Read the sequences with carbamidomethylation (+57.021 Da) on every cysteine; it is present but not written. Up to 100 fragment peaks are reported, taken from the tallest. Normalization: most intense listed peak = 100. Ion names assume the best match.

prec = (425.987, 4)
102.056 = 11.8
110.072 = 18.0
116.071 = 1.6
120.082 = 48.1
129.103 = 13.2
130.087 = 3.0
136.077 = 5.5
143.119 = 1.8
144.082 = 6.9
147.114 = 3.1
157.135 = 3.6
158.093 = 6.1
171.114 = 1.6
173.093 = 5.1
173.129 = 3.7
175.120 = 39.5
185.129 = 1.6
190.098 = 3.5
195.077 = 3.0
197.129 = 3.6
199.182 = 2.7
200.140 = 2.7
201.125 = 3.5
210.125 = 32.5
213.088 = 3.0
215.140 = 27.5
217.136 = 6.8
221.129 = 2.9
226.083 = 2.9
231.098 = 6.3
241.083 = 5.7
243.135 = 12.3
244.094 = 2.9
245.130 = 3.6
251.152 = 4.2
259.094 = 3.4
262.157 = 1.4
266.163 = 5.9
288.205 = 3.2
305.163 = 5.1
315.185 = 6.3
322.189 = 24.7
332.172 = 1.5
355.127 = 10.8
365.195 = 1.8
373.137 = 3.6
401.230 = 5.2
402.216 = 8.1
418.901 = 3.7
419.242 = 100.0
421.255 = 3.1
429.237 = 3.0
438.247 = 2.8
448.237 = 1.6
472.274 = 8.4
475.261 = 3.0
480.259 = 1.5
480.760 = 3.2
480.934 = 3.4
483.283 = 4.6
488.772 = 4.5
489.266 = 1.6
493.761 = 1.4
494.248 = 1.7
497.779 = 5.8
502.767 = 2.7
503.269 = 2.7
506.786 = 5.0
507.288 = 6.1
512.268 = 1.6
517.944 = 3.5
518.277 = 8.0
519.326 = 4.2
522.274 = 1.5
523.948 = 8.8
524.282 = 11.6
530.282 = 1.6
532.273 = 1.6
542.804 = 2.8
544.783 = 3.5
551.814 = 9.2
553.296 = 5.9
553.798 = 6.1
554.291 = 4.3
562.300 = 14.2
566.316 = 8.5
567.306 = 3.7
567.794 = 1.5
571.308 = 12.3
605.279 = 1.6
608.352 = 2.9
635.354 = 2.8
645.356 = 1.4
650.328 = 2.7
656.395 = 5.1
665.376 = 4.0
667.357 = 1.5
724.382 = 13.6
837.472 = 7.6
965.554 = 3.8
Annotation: 175.120 is y1 +R, 322.189 is y2 +F, 419.242 is y3 +P, 210.125 is y3^2, 566.316 is y4 +F, 667.357 is y5 +T, 724.382 is y6 +G, 837.472 is y7 +L, 965.554 is y8 +K, 483.283 is y8^2, 551.814 is y9^2 +H, 608.352 is y10^2 +L, 665.376 is y11^2 +N, 243.135 is b2 +LE, 489.266 is b8^2, 158.093 is y1-17, 305.163 is y2-17, 401.230 is y3-18, 402.216 is y3-17, 650.328 is y5-17, 542.804 is y9-18^2, 480.760 is b8-17^2, 215.140 is a2, 143.119 is internal-LG-28, 171.114 is internal-LG, 217.136 is internal-FP-28, 226.083 is internal-EN-18, 231.098 is internal-EE-28, 241.083 is internal-EE-18, 244.094 is internal-EN, 245.130 is internal-FP, 251.152 is internal-LH, 259.094 is internal-EE, 266.163 is internal-HK, 355.127 is internal-EEN-18, 365.195 is internal-NLH, 373.137 is internal-EEN, 102.056 is E immonium, 110.072 is H immonium, 120.082 is F immonium
Suggested sequence: LEENLHKLGTFPFR
Probability correct: 99%
Chemical formula: C79H121N21O21; Calculated monoisotopic mass: 1699.9046 Da; From protein: 4-hydroxy-2-oxoglutarate aldolase, mitochondrial (HOGA1, Q86XE5); Observed mass: 1699.919 Da; Order not shown by the fragments: L1-E2

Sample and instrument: The sample analysed here came from Homo sapiens. Sample conditions: method: Q Exactive, LC-MS/MS. The proteins underwent trypsin digestion. The method of fragmentation was HCD.